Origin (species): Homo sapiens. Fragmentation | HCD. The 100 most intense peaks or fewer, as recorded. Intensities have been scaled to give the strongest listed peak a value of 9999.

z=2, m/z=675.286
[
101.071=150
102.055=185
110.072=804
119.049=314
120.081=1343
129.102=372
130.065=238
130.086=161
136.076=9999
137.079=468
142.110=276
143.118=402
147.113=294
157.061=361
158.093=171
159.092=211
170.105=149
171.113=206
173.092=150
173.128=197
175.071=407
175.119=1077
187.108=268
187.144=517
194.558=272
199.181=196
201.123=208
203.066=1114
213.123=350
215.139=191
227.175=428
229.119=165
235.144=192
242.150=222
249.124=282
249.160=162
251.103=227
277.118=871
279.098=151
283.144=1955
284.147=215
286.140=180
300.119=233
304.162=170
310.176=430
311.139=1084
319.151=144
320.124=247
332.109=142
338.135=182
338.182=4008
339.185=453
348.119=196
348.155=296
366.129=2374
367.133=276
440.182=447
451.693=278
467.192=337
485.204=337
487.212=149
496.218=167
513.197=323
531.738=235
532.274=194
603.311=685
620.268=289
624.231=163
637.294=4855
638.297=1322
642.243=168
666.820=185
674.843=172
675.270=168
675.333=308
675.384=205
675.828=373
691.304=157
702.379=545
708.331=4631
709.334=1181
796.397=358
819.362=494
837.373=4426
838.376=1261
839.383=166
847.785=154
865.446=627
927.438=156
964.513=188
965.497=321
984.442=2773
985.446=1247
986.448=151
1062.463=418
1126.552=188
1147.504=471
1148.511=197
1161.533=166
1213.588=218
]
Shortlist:
- SDYFQ[Deamidated]APSDYR [0.99]
Modified residues: deamidation on Q5
Elemental formula: C60H80N14O22
Calculated monoisotopic mass: 1348.5572 Da
Explained intensity: 77%
Cleavages seen: 7 of 10
Protein match: Galectin-3-binding protein (LGALS3BP, Q08380)
Protein positions: 444-454
Species: Homo sapiens
Precursor neutral mass: 1348.557 Da
Identified fragments: Y immonium 136.076; y5 637.294; y6 708.331; y7 837.373; y2 338.182; y8 984.442; b3 366.129; int YF-CO 283.144; F immonium 120.081; y5 M+1 638.297; y7 M+1 838.376; y8 M+1 985.446; y6 M+1 709.334; b2 203.066; int YF 311.139; y1 175.119; int FQ[Deamidated] 277.118; y7-H2O 819.362; y9 1147.504; Y immonium M+1 137.079; y2 M+1 339.185; int YFQ[Deamidated] 440.182; a2 175.071; a4 485.204; b4 513.197; int FQ[Deamidated]A 348.155; y5-NH3 620.268; int FQ[Deamidated]-CO 249.124; b3 M+1 367.133; int PSD 300.119; int DY-CO 251.103; int YF-CO M+1 284.147; y9 M+1 1148.511; b3-H2O 348.119; a3 338.135; y1-NH3 158.093; b5 642.243; y7 M+2 839.383; b5-H2O 624.231; y6-NH3 691.304; y8 M+2 986.448; int DY 279.098; y5²⁺ 319.151